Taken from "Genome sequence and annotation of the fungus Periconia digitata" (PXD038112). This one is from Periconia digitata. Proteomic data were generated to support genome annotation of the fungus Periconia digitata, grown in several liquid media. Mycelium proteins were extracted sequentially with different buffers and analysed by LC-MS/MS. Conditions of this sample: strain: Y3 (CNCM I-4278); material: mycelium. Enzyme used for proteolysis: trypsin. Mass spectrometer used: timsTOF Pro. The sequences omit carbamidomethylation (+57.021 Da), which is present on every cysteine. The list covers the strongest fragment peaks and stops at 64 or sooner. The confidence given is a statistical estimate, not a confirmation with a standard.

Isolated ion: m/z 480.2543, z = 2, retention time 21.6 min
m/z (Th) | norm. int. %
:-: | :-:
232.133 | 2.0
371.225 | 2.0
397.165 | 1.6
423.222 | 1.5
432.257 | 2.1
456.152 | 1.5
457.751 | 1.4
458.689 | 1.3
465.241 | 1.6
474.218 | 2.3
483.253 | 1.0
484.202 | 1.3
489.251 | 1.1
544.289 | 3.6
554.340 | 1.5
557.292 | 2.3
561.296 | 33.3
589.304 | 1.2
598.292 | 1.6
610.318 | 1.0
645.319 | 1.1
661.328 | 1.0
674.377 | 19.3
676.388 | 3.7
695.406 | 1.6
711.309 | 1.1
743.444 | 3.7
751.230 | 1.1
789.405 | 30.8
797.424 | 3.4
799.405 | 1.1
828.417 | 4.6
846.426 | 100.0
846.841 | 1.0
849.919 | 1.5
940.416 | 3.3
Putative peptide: IGDIESLGR
Assignment confidence: 0.99
Mods: none
Molecular formula: C40H70N12O15
Explained intensity: 78%
Cleavages seen: 5 of 8
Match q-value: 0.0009
From protein: Orc1-like AAA ATPase domain-containing protein (PDIGIT_LOCUS6845, A0A9W4UCQ2)
Fragment ions:
- 432.257: y4
- 561.296: y5
- 674.377: y6
- 789.405: y7
- 828.417: y8-H2O
- 846.426: y8